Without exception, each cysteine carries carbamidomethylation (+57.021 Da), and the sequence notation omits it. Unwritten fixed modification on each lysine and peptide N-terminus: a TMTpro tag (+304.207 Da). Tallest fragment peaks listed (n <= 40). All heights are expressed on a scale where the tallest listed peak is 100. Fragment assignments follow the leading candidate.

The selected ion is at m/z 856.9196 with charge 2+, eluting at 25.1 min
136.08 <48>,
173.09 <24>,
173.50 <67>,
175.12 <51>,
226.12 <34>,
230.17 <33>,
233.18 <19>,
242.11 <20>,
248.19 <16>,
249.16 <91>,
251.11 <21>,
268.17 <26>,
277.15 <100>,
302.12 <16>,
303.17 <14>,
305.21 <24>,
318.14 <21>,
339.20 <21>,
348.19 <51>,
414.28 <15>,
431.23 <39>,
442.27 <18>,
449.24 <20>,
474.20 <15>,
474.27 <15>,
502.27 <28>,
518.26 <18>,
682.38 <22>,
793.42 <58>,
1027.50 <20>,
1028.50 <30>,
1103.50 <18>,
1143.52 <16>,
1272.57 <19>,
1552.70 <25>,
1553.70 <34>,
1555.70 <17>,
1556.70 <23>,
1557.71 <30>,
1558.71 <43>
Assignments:
  175.12 y1
  682.38 y5
  1027.50 y8
  442.27 b1
  793.42 y6-H2O
  414.28 a1
  305.21 whole tag
Proposed sequence: HEDESEAWLHR - probable
Mods: only the fixed ones
Chemical formula: C68[13C]7H110N20[15N]2O24
Error: +0.4 ppm
Protein: A-type potassium channel modulatory protein DPP6 (Dpp6, P46101)
Position in protein: 416-426
Measured neutral mass: 1711.825 Da

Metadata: Species sampled: Rattus norvegicus. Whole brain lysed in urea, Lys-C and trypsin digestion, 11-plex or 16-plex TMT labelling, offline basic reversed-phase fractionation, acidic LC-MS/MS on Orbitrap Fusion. Sample details: material: whole brain. Protein digestion was performed with trypsin. Run on Orbitrap Fusion, fragmented with HCD.